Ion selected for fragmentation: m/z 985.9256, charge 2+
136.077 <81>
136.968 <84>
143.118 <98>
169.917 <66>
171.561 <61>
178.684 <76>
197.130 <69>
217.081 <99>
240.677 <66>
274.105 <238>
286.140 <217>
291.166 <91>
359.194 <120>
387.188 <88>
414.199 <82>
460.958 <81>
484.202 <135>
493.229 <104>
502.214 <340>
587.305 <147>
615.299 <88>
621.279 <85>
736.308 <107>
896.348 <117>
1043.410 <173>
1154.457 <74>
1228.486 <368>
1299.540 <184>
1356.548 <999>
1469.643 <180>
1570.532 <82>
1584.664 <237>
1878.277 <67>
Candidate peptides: {"SEGIDIGAGQFC(cam)DQSDSGK": "confident, 99%"}
Modified residues: carbamidomethylation on C12
Mass error: +2.2 ppm
Cleavages seen: 13 of 18
Protein: DNA, SC023 (AO090023000609, Q2UH30)
Position in protein: 179-197
Species: Aspergillus oryzae
Neutral mass: 1969.837 Da
Ion assignments:
y13: 1356.55
y11: 1228.49
b5: 502.21
b3: 274.11
y15: 1584.66
int. GID: 286.14
y12: 1299.54
y14: 1469.64
y9: 1043.41
a6: 587.31
b5-18: 484.20
a4: 359.19
y8: 896.35
y7: 736.31
y5: 493.23
b2: 217.08
y3: 291.17
b4: 387.19
b6: 615.30
y6: 621.28
y10-17: 1154.46

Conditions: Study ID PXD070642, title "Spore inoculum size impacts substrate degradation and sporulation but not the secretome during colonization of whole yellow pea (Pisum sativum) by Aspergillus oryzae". The study's record names Lathyrus oleraceus and Aspergillus oryzae RIB40. Conditions of this sample: material: aqueous extract of colonized pea; time: 7 days; medium: whole yellow pea (solid-state fermentation). The protease here was trypsin. For these measurements the instrument was Orbitrap Exploris 480.